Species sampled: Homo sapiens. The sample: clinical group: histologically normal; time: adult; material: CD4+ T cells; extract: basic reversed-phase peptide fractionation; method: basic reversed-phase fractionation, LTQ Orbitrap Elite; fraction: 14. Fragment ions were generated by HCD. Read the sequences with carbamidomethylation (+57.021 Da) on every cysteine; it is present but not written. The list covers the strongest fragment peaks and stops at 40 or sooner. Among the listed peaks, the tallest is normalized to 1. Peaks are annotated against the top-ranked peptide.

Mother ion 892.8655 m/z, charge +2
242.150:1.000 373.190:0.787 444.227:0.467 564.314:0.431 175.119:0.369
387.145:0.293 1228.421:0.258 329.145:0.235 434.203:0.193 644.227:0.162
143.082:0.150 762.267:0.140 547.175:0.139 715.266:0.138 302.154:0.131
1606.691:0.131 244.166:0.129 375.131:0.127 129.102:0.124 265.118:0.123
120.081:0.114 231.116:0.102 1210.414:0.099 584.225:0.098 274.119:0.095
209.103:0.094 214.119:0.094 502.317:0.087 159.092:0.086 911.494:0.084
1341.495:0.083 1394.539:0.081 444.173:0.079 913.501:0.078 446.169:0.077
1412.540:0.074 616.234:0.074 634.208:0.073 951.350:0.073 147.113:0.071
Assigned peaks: y3 +HAC 387.15; y4 +C 547.18; y5 +S 634.21; y7 +GA 762.27; y11 1228.42; y12 +L 1341.50; y13 +A 1412.54; b1 +(carb)-V 143.08; b2 +V 242.15; b3 +M 373.19; b4 +A 444.23; b15 1606.69; y11-18 1210.41; y13-18 1394.54; int. HA 209.10; int. VM 231.12; int. VMA 302.15
Putative peptide: (carb)-VVMALGDYMGASCHAC
Certainty: 99%
Calculated monoisotopic mass: 1783.7150 Da
Mass error: +0.8 ppm
Intensity explained: 57%
From protein: Eukaryotic initiation factor 4A-I (EIF4A1, P60842)
Location: 119-134
Neutral mass: 1783.716 Da
Order taken from the database: G6-M9, G10-A11, H14-A15